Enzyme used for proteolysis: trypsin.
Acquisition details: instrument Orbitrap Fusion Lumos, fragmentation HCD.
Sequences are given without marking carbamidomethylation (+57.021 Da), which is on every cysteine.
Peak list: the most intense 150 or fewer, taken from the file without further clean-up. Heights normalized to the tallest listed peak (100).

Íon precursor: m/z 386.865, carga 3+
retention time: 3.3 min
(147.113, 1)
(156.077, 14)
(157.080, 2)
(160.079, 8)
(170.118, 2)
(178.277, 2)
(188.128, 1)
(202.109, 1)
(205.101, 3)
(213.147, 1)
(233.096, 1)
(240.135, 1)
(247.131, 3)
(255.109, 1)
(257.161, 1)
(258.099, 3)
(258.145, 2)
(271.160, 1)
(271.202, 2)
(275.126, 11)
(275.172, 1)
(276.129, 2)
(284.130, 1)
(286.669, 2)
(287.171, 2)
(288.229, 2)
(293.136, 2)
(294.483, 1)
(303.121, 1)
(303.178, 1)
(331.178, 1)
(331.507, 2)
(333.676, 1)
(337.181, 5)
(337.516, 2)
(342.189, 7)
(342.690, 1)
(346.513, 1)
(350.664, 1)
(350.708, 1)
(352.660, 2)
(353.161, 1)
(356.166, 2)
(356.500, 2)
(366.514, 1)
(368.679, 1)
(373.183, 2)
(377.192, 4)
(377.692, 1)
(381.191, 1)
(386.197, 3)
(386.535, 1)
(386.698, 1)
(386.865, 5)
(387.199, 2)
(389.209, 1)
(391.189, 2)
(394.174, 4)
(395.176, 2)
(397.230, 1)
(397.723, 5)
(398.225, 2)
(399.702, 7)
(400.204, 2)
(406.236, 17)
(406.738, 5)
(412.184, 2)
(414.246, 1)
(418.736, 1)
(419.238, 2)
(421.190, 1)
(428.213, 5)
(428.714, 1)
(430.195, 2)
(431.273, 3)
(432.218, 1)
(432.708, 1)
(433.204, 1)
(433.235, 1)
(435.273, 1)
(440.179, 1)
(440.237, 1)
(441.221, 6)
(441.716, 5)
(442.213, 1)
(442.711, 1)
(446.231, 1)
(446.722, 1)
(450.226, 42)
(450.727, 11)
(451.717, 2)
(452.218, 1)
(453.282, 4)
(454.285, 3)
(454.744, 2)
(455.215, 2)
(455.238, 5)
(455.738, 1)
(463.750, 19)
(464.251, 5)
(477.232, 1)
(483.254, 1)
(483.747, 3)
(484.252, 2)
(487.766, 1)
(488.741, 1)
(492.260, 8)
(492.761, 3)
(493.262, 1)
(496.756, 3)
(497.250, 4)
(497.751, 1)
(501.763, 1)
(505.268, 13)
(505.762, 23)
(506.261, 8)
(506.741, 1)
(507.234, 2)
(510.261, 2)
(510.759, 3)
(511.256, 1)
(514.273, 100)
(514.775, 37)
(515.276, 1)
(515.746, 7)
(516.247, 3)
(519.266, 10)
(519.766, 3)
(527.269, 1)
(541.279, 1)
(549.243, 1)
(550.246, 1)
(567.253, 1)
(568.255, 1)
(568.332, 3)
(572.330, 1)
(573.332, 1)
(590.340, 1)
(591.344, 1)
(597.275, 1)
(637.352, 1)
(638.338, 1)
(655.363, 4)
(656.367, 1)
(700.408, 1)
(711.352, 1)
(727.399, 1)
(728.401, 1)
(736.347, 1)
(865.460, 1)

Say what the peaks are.
y1	147.113
a2	205.101
b2	233.096
y2-H2O	257.161
y2-NH3	258.145
y6+++	271.160
y2	275.172
int(TDR)	373.183
p-NH3+++	381.191
p+++	386.865
p+++ M+1	387.199
y6-H2O++	397.230
y6-NH3++	397.723
y6-NH3++ M+1	398.225
y6++	406.236
y6++ M+1	406.738
y3-NH3	414.246
y3	431.273
b7++	442.711
y7-H2O++	454.744
y7-NH3++	455.238
y7-NH3++ M+1	455.738
y7++	463.750
y7++ M+1	464.251
y8-H2O++	505.268
y8-NH3++	505.762
y8-NH3++ M+1	506.261
b8++	506.741
y8++	514.273
y8++ M+1	514.775
y8++ M+2	515.276
y4	568.332
y5-H2O	637.352
y5-NH3	638.338
y5	655.363
y5 M+1	656.367

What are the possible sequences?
{"MTDRSHRQK": 0.99}